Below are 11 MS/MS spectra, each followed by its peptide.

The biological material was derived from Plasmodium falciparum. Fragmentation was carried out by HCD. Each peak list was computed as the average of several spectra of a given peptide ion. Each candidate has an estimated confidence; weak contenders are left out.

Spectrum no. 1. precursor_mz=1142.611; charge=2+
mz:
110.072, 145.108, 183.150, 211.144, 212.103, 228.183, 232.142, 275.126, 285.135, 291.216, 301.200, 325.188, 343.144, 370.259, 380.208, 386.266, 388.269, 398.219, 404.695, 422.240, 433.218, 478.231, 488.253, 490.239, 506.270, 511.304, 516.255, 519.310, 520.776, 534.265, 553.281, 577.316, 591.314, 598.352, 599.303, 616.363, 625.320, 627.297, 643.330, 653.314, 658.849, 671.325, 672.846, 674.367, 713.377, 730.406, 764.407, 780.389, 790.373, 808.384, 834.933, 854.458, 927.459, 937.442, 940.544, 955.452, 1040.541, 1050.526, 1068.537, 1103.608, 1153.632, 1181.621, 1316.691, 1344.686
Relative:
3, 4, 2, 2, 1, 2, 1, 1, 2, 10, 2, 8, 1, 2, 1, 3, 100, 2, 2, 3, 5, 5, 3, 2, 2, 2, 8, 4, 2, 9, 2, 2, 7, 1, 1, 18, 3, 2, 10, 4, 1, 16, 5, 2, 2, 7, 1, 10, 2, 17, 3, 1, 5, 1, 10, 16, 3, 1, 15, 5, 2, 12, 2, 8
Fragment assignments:
  291.216 y1
  388.269 y2
  519.310 y3
  616.363 y4
  730.406 y5
  940.544 y7
  1103.608 y8
  232.142 b1
  433.218 b3
  534.265 b4
  671.325 b5
  808.384 b6
  955.452 b7
  1068.537 b8
  1181.621 b9
  591.314 b9(2+)
  1344.686 b10
  672.846 b10(2+)
  834.933 b13(2+)
  370.259 y2-H2O
  598.352 y4-H2O
  713.377 y5-NH3
  516.255 b4-H2O
  653.314 b5-H2O
  790.373 b6-H2O
  937.442 b7-H2O
  1050.526 b8-H2O
  506.270 a4
  643.330 a5
  780.389 a6
  927.459 a7
  1040.541 a8
  1153.632 a9
  1316.691 a10
  183.150 int(PI-CO)
  211.144 int(PI)
  212.103 int(NP)
  275.126 int(HH)
  285.135 int(HF)
  325.188 int(PIN)
  343.144 int(NPM)
  398.219 int(HFL)
  422.240 int(PINP)
  488.253 int(YPIN)
  511.304 int(HFLI)
  553.281 int(PINPM)
  110.072 H immonium
  145.108 cleaved tag
Top hit: [iTRAQ4plex]-SSNTHHFLIYPINPMPK[iTRAQ4plex] (99%)

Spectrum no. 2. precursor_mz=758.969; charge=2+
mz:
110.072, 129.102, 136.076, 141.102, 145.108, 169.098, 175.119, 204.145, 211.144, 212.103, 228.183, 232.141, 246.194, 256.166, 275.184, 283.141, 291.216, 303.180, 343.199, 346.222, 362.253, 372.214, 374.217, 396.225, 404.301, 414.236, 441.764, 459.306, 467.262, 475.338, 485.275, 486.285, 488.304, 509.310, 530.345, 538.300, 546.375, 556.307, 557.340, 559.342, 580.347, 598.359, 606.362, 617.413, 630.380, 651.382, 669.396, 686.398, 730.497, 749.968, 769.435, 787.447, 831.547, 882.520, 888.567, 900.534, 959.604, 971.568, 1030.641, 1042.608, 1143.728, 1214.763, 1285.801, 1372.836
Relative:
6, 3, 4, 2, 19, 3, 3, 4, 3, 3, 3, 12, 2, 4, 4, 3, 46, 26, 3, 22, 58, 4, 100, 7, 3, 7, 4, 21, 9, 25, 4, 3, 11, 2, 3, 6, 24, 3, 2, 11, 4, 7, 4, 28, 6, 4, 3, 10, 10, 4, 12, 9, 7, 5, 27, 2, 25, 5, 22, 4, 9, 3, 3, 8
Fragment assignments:
  291.216 y1
  362.253 y2
  475.338 y3
  546.375 y4
  617.413 y5
  730.497 y6
  831.547 y7
  888.567 y8
  959.604 y9
  1030.641 y10
  1143.728 y11
  1214.763 y12
  1285.801 y13
  232.141 b1
  303.180 b2
  374.217 b3
  686.398 b7
  787.447 b8
  900.534 b9
  971.568 b10
  1042.608 b11
  769.435 b8-H2O
  882.520 b9-H2O
  204.145 a1
  275.184 a2
  346.222 a3
  749.968 p-H2O(2+)
  256.166 int(AAL)
  343.199 int(AGTI)
  145.108 cleaved tag
Top hit: [iTRAQ4plex]-SAALAAGTIAAIAK[iTRAQ4plex] (99%)

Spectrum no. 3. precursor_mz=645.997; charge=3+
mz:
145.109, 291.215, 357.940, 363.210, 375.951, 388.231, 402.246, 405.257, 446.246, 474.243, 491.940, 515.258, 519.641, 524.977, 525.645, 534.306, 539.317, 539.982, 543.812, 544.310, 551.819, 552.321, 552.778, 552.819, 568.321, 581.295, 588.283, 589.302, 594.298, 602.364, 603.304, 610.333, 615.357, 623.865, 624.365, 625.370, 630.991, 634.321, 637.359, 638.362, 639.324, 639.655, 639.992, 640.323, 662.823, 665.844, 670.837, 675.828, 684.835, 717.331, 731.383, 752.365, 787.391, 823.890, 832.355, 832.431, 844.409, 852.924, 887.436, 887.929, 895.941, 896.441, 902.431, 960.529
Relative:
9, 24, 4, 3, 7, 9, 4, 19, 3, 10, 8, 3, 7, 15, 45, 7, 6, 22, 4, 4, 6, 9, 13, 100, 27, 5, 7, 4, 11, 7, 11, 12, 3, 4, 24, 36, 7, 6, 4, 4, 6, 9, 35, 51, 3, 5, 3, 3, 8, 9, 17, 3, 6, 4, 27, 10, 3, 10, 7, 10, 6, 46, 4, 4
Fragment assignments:
  291.215 y1
  405.257 y2
  568.321 y3
  731.383 y4
  832.431 y5
  552.819 y6(2+)
  610.333 y7(2+)
  852.924 y11(2+)
  474.243 b3
  588.283 b4
  717.331 b5
  832.355 b6
  552.778 b7(2+)
  603.304 b8(2+)
  684.835 b9(2+)
  388.231 y2-NH3
  543.812 y6-H2O(2+)
  544.310 y6-NH3(2+)
  665.844 y8-H2O(2+)
  787.391 y10-NH3(2+)
  844.409 y11-NH3(2+)
  594.298 b8-H2O(2+)
  675.828 b9-H2O(2+)
  446.246 a3
  639.992 p-H2O(3+)
  640.323 p-NH3(3+)
  145.109 cleaved tag
Top hit: [iTRAQ4plex]-SNQNEDK[iTRAQ4plex]TYYNK[iTRAQ4plex] (99%)

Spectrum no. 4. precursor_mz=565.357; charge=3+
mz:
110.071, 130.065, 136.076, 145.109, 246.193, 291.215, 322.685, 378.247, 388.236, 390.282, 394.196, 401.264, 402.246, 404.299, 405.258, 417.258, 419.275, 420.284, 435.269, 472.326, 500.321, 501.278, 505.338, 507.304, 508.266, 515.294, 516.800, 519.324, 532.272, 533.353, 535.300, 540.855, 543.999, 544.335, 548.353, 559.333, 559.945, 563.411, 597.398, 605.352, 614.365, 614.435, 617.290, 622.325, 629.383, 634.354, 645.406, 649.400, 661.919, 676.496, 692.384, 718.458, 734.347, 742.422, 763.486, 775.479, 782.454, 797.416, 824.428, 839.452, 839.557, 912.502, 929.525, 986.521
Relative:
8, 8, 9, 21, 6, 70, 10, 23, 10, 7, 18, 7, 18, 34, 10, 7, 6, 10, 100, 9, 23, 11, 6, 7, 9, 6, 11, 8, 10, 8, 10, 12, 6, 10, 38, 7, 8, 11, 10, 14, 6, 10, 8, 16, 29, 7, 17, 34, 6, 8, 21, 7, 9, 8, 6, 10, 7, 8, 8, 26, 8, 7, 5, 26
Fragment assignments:
  291.215 y1
  563.411 y2
  676.496 y3
  839.557 y4
  420.284 y4(2+)
  505.338 y6(2+)
  540.855 y7(2+)
  597.398 y8(2+)
  661.919 y9(2+)
  718.458 y10(2+)
  501.278 b3
  614.365 b4
  742.422 b6
  136.076 Y immonium
  145.109 cleaved tag
Top hit: [iTRAQ4plex]-NIELAGIYLK[iTRAQ4plex]K[iTRAQ4plex] (99%)

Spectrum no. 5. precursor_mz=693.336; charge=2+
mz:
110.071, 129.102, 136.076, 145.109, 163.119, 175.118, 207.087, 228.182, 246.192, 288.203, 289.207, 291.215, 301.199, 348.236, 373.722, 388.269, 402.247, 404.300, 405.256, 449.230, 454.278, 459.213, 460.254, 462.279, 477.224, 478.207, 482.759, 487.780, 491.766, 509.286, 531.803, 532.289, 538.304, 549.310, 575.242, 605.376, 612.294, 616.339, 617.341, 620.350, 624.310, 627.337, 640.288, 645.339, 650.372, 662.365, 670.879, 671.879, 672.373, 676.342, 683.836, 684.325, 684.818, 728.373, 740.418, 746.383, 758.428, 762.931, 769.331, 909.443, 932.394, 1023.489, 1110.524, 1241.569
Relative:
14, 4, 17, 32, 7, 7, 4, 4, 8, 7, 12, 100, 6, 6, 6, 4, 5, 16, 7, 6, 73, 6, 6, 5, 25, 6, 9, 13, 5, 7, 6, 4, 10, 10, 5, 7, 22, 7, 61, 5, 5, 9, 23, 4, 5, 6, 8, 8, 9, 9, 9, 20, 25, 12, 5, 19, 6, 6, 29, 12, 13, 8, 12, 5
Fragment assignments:
  291.215 y1
  454.278 y2
  617.341 y3
  746.383 y4
  909.443 y5
  1023.489 y6
  1110.524 y7
  477.224 b3
  640.288 b4
  769.331 b5
  932.394 b6
  728.373 y4-H2O
  459.213 b3-H2O
  449.230 a3
  612.294 a4
  684.325 p-H2O(2+)
  684.818 p-NH3(2+)
  136.076 Y immonium
  145.109 cleaved tag
Top hit: [iTRAQ4plex]-MSNYEYYK[iTRAQ4plex] (99%)

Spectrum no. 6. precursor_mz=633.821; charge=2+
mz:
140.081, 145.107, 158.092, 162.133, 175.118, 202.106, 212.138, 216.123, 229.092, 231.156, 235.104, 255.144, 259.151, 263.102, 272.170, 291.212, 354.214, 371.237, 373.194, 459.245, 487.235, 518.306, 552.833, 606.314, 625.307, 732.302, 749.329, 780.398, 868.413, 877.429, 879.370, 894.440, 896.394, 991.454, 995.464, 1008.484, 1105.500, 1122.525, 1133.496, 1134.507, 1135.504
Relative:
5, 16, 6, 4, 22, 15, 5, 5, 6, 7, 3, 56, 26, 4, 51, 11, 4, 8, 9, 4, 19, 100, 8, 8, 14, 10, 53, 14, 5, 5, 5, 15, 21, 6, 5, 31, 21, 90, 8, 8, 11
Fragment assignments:
  175.118 y1
  272.170 y2
  371.237 y3
  518.306 y4
  780.398 y6
  894.440 y7
  1008.484 y8
  259.151 b1
  373.194 b2
  487.235 b3
  749.329 b5
  896.394 b6
  995.464 b7
  158.092 y1-NH3
  255.144 y2-NH3
  354.214 y3-NH3
  991.454 y8-NH3
  732.302 b5-NH3
  879.370 b6-NH3
  231.156 a1
  459.245 a3
  868.413 a6
  625.307 p-NH3(2+)
  229.092 int(NN)
  235.104 int(FD-CO)
  263.102 int(FD)
  145.107 cleaved tag
Top hit: [iTRAQ4plex]-NNNFDFVPR (99%)

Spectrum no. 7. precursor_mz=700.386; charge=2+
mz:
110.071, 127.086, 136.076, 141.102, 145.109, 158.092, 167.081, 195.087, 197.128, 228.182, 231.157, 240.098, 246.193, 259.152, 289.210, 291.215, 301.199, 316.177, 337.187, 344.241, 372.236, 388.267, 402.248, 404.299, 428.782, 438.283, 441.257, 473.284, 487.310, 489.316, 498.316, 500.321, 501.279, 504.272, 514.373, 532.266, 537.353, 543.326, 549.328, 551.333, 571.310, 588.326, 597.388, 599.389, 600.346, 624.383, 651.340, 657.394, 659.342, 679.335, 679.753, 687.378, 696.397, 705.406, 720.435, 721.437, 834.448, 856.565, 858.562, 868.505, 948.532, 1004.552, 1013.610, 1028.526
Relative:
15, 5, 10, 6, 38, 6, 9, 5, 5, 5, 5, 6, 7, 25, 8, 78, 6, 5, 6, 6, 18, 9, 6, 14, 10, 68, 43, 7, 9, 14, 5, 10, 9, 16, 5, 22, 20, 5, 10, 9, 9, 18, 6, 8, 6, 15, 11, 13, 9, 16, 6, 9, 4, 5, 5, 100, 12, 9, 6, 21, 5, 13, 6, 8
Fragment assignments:
  291.215 y1
  438.283 y2
  537.353 y3
  624.383 y4
  721.437 y5
  868.505 y6
  1028.526 y7
  571.310 y8(2+)
  259.152 b1
  372.236 b2
  532.266 b3
  679.335 b4
  231.157 a1
  344.241 a2
  504.272 a3
  651.340 a4
  145.109 cleaved tag
Top hit: [iTRAQ4plex]-NIC[Carbamidomethyl]FPSVFK[iTRAQ4plex] (99%)

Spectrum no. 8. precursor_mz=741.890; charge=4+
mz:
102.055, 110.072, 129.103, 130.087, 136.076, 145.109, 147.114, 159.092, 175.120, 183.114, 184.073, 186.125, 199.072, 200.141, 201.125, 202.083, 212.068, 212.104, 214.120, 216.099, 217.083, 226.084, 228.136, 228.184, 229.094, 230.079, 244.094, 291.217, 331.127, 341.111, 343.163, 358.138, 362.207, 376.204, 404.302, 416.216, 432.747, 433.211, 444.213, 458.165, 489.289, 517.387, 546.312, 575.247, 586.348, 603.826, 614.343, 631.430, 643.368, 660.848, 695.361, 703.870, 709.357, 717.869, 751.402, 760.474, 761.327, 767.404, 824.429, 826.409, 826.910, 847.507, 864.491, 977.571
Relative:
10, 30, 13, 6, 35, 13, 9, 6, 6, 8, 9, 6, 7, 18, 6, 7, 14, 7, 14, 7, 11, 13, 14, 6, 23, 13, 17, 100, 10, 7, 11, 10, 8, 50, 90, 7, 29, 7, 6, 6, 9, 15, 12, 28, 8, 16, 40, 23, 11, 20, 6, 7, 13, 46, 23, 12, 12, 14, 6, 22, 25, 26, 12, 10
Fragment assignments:
  291.217 y1
  404.302 y2
  517.387 y3
  631.430 y4
  760.474 y5
  847.507 y6
  614.343 b4
  751.402 b5
  376.204 b5(2+)
  864.491 b6
  432.747 b6(2+)
  977.571 b7
  489.289 b7(2+)
  546.312 b8(2+)
  603.826 b9(2+)
  660.848 b10(2+)
  717.869 b11(2+)
  767.404 b12(2+)
  824.429 b13(2+)
  709.357 b11-NH3(2+)
  586.348 a4
  183.114 int(LS-H2O)
  186.125 int(NV-CO)
  199.072 int(SE-H2O)
  200.141 int(NI-CO)
  201.125 int(LS)
  202.083 int(ND-CO)
  214.120 int(NV)
  216.099 int(NE-CO)
  217.083 int(SE)
  226.084 int(NE-H2O)
  228.136 int(NI)
  229.094 int(NN)
  230.079 int(ND)
  244.094 int(NE)
  331.127 int(SEN)
  343.163 int(IND)
  358.138 int(NNE)
  444.213 int(ENLS)
  458.165 int(NDNN)
  102.055 E immonium
  110.072 H immonium
  145.109 cleaved tag
Top hit: [iTRAQ4plex]-QNNIHLINDNNVNNENLSENIIK[iTRAQ4plex] (99%)

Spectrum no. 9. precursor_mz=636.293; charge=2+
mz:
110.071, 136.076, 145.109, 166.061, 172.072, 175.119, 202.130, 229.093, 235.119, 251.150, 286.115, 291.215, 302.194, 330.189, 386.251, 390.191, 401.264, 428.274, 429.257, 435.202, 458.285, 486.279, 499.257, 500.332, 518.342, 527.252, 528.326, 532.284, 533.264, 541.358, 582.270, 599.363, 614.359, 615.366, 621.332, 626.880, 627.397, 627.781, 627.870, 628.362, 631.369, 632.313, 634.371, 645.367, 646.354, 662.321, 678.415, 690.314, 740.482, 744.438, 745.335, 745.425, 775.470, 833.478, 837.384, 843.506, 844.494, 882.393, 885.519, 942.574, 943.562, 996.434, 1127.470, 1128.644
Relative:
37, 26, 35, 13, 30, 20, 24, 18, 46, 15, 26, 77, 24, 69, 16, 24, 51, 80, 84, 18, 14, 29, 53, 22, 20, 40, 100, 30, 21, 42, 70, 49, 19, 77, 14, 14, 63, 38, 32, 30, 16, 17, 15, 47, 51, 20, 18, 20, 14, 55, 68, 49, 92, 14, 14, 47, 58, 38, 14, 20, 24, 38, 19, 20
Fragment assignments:
  175.119 y1
  435.202 y3
  582.270 y4
  745.335 y5
  882.393 y6
  996.434 y7
  390.191 b2
  527.252 b3
  690.314 b4
  837.384 b5
  499.257 a3
  662.321 a4
  627.781 p-NH3(2+)
  110.071 H immonium
  136.076 Y immonium
  145.109 cleaved tag
Top hit: [iTRAQ4plex]-MNHYFMER (99%)

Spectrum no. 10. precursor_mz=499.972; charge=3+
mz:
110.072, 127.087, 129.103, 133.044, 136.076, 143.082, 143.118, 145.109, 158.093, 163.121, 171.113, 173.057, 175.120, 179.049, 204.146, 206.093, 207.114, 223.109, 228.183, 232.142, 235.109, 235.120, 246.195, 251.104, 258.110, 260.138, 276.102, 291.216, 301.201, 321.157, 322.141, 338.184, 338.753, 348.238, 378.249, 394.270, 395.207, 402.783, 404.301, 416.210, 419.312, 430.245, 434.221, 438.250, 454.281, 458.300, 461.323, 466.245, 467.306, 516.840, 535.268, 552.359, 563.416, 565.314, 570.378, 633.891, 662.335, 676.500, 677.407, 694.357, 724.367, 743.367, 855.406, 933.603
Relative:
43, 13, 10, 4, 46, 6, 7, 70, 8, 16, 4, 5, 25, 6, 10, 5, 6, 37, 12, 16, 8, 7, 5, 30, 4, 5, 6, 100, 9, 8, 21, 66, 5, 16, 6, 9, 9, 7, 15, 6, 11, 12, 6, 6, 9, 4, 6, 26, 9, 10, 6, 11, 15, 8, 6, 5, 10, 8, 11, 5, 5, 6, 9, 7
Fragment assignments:
  291.216 y1
  563.416 y2
  676.500 y3
  338.753 y3(2+)
  402.783 y4(2+)
  933.603 y5
  467.306 y5(2+)
  516.840 y6(2+)
  552.359 y7(2+)
  633.891 y8(2+)
  232.142 b1
  395.207 b2
  466.245 b3
  565.314 b4
  694.357 b5
  394.270 y4-NH3(2+)
  458.300 y5-H2O(2+)
  204.146 a1
  438.250 a3
  136.076 Y immonium
  145.109 cleaved tag
Top hit: [iTRAQ4plex]-SYAVEQLK[iTRAQ4plex]K[iTRAQ4plex] (99%)

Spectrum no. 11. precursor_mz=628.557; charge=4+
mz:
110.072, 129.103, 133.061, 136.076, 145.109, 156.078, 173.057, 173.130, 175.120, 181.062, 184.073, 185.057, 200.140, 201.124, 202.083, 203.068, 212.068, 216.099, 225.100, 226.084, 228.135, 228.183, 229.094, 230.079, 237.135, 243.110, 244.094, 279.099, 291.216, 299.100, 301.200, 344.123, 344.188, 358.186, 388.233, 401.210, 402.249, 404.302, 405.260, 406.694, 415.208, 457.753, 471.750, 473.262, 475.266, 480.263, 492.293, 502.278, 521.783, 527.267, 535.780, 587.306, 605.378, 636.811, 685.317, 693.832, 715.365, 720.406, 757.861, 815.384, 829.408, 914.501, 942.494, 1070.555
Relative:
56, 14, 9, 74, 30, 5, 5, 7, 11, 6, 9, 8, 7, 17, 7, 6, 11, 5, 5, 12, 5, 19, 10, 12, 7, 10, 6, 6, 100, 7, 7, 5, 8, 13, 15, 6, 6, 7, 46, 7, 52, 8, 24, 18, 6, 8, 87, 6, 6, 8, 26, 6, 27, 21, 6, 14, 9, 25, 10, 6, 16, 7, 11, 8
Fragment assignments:
  291.216 y1
  405.260 y2
  492.293 y3
  605.378 y4
  720.406 y5
  473.262 b3
  237.135 b3(2+)
  587.306 b4
  715.365 b5
  358.186 b5(2+)
  829.408 b6
  415.208 b6(2+)
  942.494 b7
  471.750 b7(2+)
  1070.555 b8
  535.780 b8(2+)
  636.811 b10(2+)
  693.832 b11(2+)
  757.861 b12(2+)
  388.233 y2-NH3
  475.266 y3-NH3
  406.694 b6-NH3(2+)
  527.267 b8-NH3(2+)
  685.317 b11-NH3(2+)
  914.501 a7
  173.057 int(GD)
  173.130 int(IS-CO)
  184.073 int(SN-H2O)
  185.057 int(SD-H2O)
  200.140 int(NL-CO)
  201.124 int(IS)
  202.083 int(SN)
  203.068 int(SD)
  216.099 int(QS)
  228.135 int(NL)
  230.079 int(DN)
  243.110 int(NQ)
  279.099 int(YD)
  136.076 Y immonium
  145.109 cleaved tag
Top hit: [iTRAQ4plex]-RGDNQNLQSDNQNYDISNK[iTRAQ4plex] (99%)